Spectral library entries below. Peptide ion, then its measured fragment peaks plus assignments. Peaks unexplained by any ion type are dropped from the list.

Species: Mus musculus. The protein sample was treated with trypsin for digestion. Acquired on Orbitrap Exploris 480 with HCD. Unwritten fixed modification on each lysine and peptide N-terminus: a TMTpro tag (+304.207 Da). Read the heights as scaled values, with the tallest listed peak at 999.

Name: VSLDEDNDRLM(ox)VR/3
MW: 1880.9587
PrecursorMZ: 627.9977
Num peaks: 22
158.093 182 y1-NH3
175.120 872 y1
274.189 141 y2
305.216 78 intact tag
313.710 253 y5-CH4SO++
316.152 93 SLD internal
345.709 143 y5++
357.226 131 y3-CH4SO
404.285 207 b1
428.246 553 y7-CH4SO++
460.245 185 y7++
470.311 174 y4-CH4SO
473.307 76 b2-H2O
491.318 296 b2
550.281 711 y9-CH4SO++
582.281 147 y9++
604.404 125 b3
606.664 999 p-CH4SO+++
674.839 88 b9++
719.430 425 b4
855.486 95 y7-CH4SO
963.497 95 b6
Probability correct: 99%

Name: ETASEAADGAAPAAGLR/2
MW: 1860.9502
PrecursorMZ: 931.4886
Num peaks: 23
175.120 154 y1
288.206 48 y2
297.158 38 GAAP internal
434.260 134 b1
535.309 108 b2
567.329 50 y6-NH3
584.356 147 y6
606.346 66 b3
783.452 999 y9
822.423 116 b5
881.455 44 y10-NH3
893.460 46 b6
898.481 53 y10
922.982 50 p-NH3++
969.518 46 y11
1040.554 160 y12
1079.528 121 b8
1136.548 43 b9
1169.600 71 y13
1256.630 66 y14
1278.622 110 b11
1327.670 78 y15
1428.718 114 y16
Probability correct: 99%